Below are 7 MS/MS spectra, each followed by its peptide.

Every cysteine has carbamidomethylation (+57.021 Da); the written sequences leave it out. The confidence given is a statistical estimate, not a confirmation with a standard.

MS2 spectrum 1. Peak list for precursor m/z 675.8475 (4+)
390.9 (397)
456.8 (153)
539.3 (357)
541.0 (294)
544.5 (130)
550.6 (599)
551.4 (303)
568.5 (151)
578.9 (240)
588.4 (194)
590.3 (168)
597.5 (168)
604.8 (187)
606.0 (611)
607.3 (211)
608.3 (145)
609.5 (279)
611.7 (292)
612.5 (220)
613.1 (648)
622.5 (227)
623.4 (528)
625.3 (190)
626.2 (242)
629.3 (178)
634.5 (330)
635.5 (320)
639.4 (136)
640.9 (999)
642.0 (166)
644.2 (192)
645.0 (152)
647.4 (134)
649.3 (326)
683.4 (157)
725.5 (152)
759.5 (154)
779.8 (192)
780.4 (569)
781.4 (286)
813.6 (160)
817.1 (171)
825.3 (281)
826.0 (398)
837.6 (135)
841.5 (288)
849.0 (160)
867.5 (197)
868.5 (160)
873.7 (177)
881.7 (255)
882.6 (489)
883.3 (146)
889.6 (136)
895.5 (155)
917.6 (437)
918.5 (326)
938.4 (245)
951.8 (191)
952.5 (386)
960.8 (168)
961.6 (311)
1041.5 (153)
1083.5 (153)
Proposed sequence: HPGAHQGNLASGLHSNAIASPGSPSLGR(+10)
ID confidence: fairly high
PTMs: a heavy SILAC label on R28
Elemental formula: C107[13C]6H180N36[15N]4O37
Intensity explained: 22%
Precursor neutral mass: 2699.361 Da
Ion assignments: 390.9 is y8(2+) | 456.8 is b9(2+) | 539.3 is y5 | 550.6 is b17(3+) | 626.2 is y6 | 683.4 is y7 | 780.4 is y8 | 781.4 is y8 M+1 | 867.5 is y9 | 917.6 is b19(2+) | 938.4 is y10 | 951.8 is y20(2+)

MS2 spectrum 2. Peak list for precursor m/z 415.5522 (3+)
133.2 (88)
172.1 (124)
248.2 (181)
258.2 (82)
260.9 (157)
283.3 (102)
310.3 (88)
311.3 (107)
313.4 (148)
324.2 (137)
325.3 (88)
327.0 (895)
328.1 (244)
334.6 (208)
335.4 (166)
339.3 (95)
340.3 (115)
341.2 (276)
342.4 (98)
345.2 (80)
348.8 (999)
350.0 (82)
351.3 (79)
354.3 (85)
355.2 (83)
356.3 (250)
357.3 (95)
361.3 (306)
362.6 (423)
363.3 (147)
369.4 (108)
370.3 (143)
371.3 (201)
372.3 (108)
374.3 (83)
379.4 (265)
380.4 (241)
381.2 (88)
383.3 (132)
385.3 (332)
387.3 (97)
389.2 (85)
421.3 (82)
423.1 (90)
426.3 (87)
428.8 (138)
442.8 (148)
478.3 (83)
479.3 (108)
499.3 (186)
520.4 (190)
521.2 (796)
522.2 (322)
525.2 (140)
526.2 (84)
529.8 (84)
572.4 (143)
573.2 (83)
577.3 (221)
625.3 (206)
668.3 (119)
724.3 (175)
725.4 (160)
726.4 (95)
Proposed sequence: GEHVPGFCLPK(+4)
ID confidence: high
PTMs: a SILAC label on K11
Elemental formula: C56H81[2H]4N15O15S
Intensity explained: 29%
Precursor neutral mass: 1243.635 Da
Ion assignments: 248.2 is y2 | 324.2 is b3 | 334.6 is y5(2+) | 361.3 is y3 | 362.6 is b7(2+) | 423.1 is b4 | 442.8 is b8(2+) | 499.3 is b9(2+) | 521.2 is y4 | 522.2 is y4 M+1 | 529.8 is y9(2+) | 577.3 is b6 | 668.3 is y5 | 724.3 is b7

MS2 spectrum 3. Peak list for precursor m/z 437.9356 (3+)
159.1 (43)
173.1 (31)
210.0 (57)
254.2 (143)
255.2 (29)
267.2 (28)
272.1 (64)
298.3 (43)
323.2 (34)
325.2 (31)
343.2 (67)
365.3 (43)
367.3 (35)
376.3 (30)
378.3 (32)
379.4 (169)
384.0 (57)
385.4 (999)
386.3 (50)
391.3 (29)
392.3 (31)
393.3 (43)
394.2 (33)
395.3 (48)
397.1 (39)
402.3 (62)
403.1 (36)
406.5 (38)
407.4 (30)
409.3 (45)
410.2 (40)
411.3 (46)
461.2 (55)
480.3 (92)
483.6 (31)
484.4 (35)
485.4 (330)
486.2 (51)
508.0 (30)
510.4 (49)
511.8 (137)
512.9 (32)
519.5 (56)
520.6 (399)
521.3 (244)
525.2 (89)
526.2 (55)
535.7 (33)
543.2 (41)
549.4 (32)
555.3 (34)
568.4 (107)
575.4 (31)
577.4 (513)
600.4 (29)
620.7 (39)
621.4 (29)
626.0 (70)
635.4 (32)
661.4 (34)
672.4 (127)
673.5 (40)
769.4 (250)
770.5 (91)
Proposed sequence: ASLASLPPLHVAK(+8)
ID confidence: high
PTMs: a heavy SILAC label on K13
Elemental formula: C54[13C]6H102N14[15N]2O16
Intensity explained: 62%
Precursor neutral mass: 1310.785 Da
Ion assignments: 159.1 is b2 | 254.2 is b3-H2O | 343.2 is b4 | 379.4 is y11-H2O(3+) | 385.4 is y7(2+) | 485.4 is y9(2+) | 511.8 is y10-H2O(2+) | 520.6 is y10(2+) | 525.2 is b6-H2O | 568.4 is y11-H2O(2+) | 575.4 is y5 | 577.4 is y11(2+) | 672.4 is y6 | 673.5 is y6 M+1 | 769.4 is y7 | 770.5 is y7 M+1

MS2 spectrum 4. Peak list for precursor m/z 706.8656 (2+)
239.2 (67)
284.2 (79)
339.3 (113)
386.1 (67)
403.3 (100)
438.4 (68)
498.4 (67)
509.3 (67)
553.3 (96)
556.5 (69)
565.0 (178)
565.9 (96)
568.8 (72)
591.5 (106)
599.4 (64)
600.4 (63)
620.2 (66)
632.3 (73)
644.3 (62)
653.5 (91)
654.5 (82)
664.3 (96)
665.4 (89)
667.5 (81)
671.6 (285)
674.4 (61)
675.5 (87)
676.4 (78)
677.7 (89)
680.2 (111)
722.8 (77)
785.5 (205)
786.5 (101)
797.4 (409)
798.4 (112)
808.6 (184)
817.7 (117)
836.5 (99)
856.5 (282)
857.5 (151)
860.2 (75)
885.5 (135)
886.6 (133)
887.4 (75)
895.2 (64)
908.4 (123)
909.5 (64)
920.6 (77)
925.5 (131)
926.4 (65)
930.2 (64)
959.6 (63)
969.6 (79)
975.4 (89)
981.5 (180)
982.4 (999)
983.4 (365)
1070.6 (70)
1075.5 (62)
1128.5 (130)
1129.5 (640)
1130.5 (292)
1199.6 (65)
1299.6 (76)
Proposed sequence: IGIFGQDEDVTSK(+4)
ID confidence: high
PTMs: a SILAC label on K13
Elemental formula: C61H93[2H]4N15O23
Intensity explained: 46%
Precursor neutral mass: 1411.717 Da
Ion assignments: 284.2 is b3 | 339.3 is y3 | 403.3 is a4 | 438.4 is y4 | 553.3 is y5 | 599.4 is b6-NH3 | 664.3 is y6-H2O | 797.4 is y7 | 798.4 is y7 M+1 | 908.4 is y8-NH3 | 909.5 is y8-NH3 M+1 | 925.5 is y8 | 926.4 is y8 M+1 | 975.4 is b9 | 982.4 is y9 | 983.4 is y9 M+1 | 1129.5 is y10 | 1130.5 is y10 M+1 | 1299.6 is y12

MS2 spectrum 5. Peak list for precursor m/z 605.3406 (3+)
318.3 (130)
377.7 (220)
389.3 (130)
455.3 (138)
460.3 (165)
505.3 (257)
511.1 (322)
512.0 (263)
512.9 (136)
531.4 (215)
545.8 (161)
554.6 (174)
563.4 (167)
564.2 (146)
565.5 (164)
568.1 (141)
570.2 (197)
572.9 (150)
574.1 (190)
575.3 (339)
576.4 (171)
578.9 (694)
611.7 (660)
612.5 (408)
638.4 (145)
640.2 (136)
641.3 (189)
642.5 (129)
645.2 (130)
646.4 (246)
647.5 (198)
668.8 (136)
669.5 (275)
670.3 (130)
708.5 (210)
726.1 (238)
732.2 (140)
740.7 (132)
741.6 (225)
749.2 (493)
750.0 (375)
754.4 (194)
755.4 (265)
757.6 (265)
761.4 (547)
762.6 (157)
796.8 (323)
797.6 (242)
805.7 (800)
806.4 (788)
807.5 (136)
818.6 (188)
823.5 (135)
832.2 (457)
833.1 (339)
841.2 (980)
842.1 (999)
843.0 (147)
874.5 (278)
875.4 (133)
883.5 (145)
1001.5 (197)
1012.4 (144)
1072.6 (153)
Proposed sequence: K(+4)ALCDPLEEVR(+6)EAAAK(+4)
ID confidence: high
PTMs: a SILAC label on K1, a heavy SILAC label on R11 and a SILAC label on K16
Elemental formula: C70[13C]6H122[2H]8N22O26S
Intensity explained: 33%
Precursor neutral mass: 1813.000 Da
Ion assignments: 460.3 is b4-NH3 | 563.4 is y10(2+) | 575.3 is b5-NH3 | 576.4 is b5-NH3 M+1 | 611.7 is y11(2+) | 669.5 is y12(2+) | 726.1 is b12(2+) | 749.2 is y13(2+) | 754.4 is y7 | 761.4 is b13(2+) | 796.8 is b14(2+) | 805.7 is y14(2+) | 841.2 is y15(2+) | 883.5 is y8 | 1012.4 is y9

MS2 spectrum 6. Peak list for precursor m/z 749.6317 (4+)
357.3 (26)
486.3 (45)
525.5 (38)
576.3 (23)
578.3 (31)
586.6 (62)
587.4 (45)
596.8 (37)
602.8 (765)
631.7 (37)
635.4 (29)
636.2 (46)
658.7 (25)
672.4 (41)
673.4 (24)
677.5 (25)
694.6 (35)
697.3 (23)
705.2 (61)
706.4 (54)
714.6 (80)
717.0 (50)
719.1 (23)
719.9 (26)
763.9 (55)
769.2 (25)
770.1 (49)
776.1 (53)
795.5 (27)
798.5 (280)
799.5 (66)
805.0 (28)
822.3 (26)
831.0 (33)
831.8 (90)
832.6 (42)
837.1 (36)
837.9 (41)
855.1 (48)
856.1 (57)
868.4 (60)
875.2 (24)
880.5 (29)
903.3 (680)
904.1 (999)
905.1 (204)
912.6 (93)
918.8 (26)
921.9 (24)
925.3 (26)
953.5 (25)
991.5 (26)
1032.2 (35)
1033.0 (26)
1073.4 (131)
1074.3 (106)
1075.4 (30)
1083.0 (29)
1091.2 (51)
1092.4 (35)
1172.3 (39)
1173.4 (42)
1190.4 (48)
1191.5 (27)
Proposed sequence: SGVLEWCTGTVPIGEFLVNNEDGAHK(+4)R(+6)
ID confidence: high
PTMs: a SILAC label on K26 and a heavy SILAC label on R27
Elemental formula: C124[13C]6H197[2H]4N37O42S
Intensity explained: 40%
Precursor neutral mass: 2994.498 Da
Ion assignments: 486.3 is b5 | 578.3 is y5 | 602.8 is y16(3+) | 798.5 is y14(2+) | 822.3 is y7 | 903.3 is y16(2+) | 912.6 is y24-NH3(3+) or y24-H2O(3+) | 1073.4 is b10-H2O or y20-H2O(2+) | 1091.2 is b10 | 1190.4 is b11 | 1191.5 is b11 M+1

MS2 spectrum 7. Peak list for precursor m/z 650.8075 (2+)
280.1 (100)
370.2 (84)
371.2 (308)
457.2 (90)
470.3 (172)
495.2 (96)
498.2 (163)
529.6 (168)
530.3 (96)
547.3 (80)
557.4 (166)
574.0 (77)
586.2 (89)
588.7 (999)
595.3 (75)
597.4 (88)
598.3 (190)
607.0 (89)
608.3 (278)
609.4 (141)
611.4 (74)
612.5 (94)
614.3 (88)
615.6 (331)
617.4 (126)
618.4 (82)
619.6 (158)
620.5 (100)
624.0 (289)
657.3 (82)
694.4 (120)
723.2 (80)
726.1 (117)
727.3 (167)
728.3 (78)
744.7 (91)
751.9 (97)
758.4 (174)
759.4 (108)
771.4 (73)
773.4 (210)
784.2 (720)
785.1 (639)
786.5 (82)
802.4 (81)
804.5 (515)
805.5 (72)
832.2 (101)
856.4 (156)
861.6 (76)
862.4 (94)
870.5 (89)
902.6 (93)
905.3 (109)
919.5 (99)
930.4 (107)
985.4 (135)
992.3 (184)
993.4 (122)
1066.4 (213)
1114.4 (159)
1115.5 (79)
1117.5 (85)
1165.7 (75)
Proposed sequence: SVEEEEQVWR(+10)
ID confidence: fairly high
PTMs: a heavy SILAC label on R10
Elemental formula: C49[13C]6H83N11[15N]4O21
Intensity explained: 15%
Precursor neutral mass: 1299.600 Da
Ion assignments: 371.2 is y2 | 470.3 is y3 | 598.3 is y4 | 727.3 is y5 | 728.3 is y5 M+1 | 856.4 is y6 | 930.4 is b8 | 985.4 is y7 | 1114.4 is y8 | 1115.5 is y8 M+1

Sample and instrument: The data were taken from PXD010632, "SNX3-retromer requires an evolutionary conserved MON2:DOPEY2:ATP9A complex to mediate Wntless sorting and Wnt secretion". Taxon: Homo sapiens. The study identifies interaction partners of the retromer-associated sorting nexin SNX3 in human cells to understand how SNX3-retromer sorts the Wnt chaperone Wntless. GFP, GFP-SNX3 and GFP-SNX12 expressing RPE-1 cells were SILAC-labelled, immunoisolated with GFP traps, pooled and analysed together in one multiplexed LC-MS/MS dataset. Sample details: strain: RPE-1; material: cell lysate; extract: GFP nanotrap immunoprecipitation; silac channels: GFP (light), GFP-SNX3 (medium), GFP-SNX12 (heavy). The proteins were cleaved with trypsin. Instrument: LTQ Orbitrap Velos, CID. The fragment scans are low resolution (about ±0.5 m/z).